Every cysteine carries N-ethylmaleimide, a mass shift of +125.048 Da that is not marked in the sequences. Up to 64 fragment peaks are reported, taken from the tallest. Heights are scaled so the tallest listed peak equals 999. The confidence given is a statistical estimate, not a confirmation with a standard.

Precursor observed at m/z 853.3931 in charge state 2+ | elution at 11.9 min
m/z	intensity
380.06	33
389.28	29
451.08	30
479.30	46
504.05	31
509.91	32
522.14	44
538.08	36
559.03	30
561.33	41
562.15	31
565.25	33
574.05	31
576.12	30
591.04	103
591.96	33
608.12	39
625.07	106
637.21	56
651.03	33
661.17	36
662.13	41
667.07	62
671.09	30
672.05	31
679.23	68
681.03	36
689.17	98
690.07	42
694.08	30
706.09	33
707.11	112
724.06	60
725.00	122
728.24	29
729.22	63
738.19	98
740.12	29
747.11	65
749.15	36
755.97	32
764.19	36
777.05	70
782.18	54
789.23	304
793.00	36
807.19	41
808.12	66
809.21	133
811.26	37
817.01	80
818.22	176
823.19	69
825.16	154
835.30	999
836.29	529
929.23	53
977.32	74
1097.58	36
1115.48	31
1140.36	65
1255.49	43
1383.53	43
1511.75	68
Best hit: GHQQDYSLSVSGGNEK
Match confidence: almost certain
Close rivals: nothing close
PTMs: none
Theoretical neutral mass: 1704.7703 Da
Precursor error: +0.8 ppm
Explained intensity: 17%
Cleavages seen: 8 of 15
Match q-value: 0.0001
Peaks accounted for: 504.05 y5; 591.04 y6; 977.32 y10; 1140.36 y11; 1255.49 y12; 1383.53 y13; 825.16 y15(2+); 451.08 b4; 729.22 b6; 929.23 b8; 1115.48 b10; 574.05 y6-NH3; 538.08 a5; 707.11 b14-NH3(2+) or b14-H2O(2+); 591.96 y6 isotope

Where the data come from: Protease used: trypsin. Instrument: Orbitrap Fusion Lumos, CID. MS2 resolution: low (0.5 m/z tolerance).